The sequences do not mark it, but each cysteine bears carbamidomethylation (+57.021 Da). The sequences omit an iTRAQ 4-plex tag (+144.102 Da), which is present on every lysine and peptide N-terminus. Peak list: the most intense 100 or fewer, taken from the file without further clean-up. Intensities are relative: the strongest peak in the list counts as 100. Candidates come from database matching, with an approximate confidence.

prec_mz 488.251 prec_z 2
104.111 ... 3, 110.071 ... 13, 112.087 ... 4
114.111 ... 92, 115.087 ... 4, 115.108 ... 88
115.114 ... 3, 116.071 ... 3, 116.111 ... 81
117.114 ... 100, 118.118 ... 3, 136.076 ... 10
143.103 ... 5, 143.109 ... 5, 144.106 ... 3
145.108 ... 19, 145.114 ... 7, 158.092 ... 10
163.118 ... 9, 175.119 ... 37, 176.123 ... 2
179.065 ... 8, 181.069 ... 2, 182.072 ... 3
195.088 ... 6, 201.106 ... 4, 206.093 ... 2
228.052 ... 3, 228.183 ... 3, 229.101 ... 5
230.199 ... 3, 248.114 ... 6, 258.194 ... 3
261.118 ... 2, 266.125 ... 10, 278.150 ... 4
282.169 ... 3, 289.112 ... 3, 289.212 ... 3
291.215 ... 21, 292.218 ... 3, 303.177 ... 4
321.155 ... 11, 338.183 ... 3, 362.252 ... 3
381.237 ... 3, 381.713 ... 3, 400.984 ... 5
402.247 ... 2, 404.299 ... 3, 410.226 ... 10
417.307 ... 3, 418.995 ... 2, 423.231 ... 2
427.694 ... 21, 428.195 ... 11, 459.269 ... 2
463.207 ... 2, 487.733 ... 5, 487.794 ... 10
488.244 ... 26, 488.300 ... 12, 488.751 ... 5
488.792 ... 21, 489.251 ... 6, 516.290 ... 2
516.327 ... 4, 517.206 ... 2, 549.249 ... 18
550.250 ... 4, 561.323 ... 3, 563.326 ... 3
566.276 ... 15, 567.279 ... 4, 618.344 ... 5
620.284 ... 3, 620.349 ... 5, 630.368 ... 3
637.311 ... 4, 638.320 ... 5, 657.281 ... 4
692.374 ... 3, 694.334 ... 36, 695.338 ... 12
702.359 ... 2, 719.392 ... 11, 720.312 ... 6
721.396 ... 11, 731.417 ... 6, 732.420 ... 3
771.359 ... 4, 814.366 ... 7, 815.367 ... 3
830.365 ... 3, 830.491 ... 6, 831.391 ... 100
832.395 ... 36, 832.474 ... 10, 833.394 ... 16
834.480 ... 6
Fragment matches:
110.071 Imm-H
112.087 Imm-R-NH3
114.111 reporter
115.108 reporter
115.114 reporter
116.111 reporter
117.114 reporter
118.118 reporter iso1
136.076 Imm-Y
145.108 tag ion
158.092 y1-NH3
175.119 y1
176.123 y1 iso1
282.169 b1
321.155 y2-NH3
338.183 y2
410.226 b3
549.249 y4-NH3
550.250 y4-NH3 iso1
566.276 y4
567.279 y4 iso1
620.284 y5-NH3
637.311 y5
638.320 b5
694.334 y6
695.338 y6 iso1
Proposed sequence: HGAPMYR [98%]
Molecular formula: C40[13C]3H66N13[15N]O10S
Monoisotopic mass: 974.4878 Da
Matched intensity: 52%
Bond coverage: 5 of 6
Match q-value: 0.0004
Taxon: Mus musculus
Measured neutral mass: 974.487 Da
Residues whose order the peaks leave open: P4-M5

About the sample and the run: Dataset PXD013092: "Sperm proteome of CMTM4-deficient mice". Organism: Mus musculus. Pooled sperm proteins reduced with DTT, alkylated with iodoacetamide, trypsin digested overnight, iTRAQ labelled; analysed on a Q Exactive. The sample: material: sperm; itraq mix: Cmtm4 knockout and wild type. Cleaved with trypsin. Instrument = Q Exactive.